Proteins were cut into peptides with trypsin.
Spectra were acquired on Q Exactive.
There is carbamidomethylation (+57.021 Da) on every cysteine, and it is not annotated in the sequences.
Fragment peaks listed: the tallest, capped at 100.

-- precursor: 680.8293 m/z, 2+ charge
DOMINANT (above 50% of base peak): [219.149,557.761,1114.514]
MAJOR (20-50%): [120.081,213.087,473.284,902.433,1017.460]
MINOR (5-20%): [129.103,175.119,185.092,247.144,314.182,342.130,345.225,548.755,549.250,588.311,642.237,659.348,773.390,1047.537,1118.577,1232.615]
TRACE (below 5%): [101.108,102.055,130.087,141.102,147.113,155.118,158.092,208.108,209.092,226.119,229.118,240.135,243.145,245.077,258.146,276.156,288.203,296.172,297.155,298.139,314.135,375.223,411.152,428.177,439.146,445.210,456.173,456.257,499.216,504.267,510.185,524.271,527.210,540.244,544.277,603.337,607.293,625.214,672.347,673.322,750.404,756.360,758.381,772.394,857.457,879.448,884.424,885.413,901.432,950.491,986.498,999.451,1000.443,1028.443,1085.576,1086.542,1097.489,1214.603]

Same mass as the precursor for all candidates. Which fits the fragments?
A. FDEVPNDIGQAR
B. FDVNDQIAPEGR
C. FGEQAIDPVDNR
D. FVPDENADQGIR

Candidate D: FVPDENADQGIR. Totals of matched b and y ions: 4 for A, 5 for B, 2 for C and 13 for D.

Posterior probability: 99%
Matched peaks:
* 102.06 = Imm-E
* 120.08 = Imm-F
* 158.09 = y1-NH3
* 175.12 = y1
* 185.09 = internal PD-CO
* 213.09 = internal PD
* 219.15 = a2
* 245.08 = internal DE
* 247.14 = b2
* 288.20 = y2
* 342.13 = internal PDE
* 345.23 = y3
* 456.17 = internal PDEN
* 456.26 = y4-NH3
* 473.28 = y4
* 527.21 = internal PDENA
* 548.76 = y10-H2O++
* 549.25 = y10-NH3++
* 557.76 = y10++
* 588.31 = y5
* 607.29 = y11++
* 642.24 = internal PDENAD
* 659.35 = y6
* 756.36 = y7-NH3
* 773.39 = y7
* 884.42 = y8-H2O
* 885.41 = y8-NH3
* 902.43 = y8
* 999.45 = y9-H2O
* 1000.44 = y9-NH3
* 1017.46 = y9
* 1097.49 = y10-NH3
* 1114.51 = y10
Looks chimeric with: KNAPAEFVEVEK (2+, m/z 680.86): y1 147.11, b2 243.15, y2 276.16, b3 314.18, y3 375.22, y4 504.27, y5 603.34, y6 750.40, b7 758.38, b8 857.46, y7 879.45, y8 950.49, b9 986.50, y9 1047.54, b10 1085.58, y10 1118.58, b11 1214.60, y11 1232.62